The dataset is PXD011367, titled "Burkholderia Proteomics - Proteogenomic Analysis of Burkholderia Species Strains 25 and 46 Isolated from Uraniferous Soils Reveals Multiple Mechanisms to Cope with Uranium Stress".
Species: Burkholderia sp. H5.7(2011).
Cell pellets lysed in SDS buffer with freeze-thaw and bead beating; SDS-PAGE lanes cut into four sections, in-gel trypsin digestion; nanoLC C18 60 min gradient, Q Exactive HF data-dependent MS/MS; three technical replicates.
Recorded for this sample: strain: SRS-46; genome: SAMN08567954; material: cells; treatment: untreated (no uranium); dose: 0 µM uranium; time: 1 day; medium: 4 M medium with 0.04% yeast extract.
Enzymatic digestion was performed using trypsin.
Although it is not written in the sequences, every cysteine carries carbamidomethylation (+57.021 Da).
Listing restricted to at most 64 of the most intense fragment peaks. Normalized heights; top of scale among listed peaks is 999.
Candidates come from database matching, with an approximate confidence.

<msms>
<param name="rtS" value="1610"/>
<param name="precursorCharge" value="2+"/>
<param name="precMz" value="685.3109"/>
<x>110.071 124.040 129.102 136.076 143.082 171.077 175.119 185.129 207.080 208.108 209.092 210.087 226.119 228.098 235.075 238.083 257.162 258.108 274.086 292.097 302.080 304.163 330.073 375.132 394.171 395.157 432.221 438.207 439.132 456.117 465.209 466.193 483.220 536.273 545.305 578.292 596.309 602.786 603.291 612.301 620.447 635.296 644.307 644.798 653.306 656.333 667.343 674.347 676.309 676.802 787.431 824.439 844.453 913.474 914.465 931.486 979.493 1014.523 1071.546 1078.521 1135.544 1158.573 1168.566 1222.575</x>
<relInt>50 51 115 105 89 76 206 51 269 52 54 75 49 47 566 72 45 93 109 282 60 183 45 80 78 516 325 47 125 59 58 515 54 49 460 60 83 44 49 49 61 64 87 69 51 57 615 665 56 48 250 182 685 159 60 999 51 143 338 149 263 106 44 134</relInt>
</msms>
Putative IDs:
* M[Oxidation]SGM[Oxidation]SGLELQER (prob. 0.99)
Modifications: oxidation on M1 and oxidation on M4
Theoretical neutral mass: 1368.6014 Da
Cleavages seen: 11 of 11
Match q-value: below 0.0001
From protein: Response regulator (styR, A0A095FFG9)
Precursor neutral mass: 1368.607 Da
Residues whose order the peaks leave open: none
Explained peaks: y1 (175.119) | y2 (304.163) | y3 (432.221) | y4 (545.305) | y5 (674.347) | y6 (787.431) | y7 (844.453) | y8 (931.486) | y9 (1078.521) | y10 (1135.544) | y11 (1222.575) | b2 (235.075) | b3 (292.097) | b4 (439.132) | y5-18 (656.333) | y8-18 (913.474) | y8-17 (914.465) | y9-64 (1014.523) | y10-64 (1071.546) | y11-64 (1158.573) | y11-18^2 (602.786) | b2-64 (171.077) | b3-64 (228.098) | b3-18 (274.086) | b4-64 (375.132) | a2 (207.080) | parent-64^2 (653.306) | parent-18^2 (676.309) | parent-17^2 (676.802) | QE internal (258.108) | y11-18^2 13C (603.291)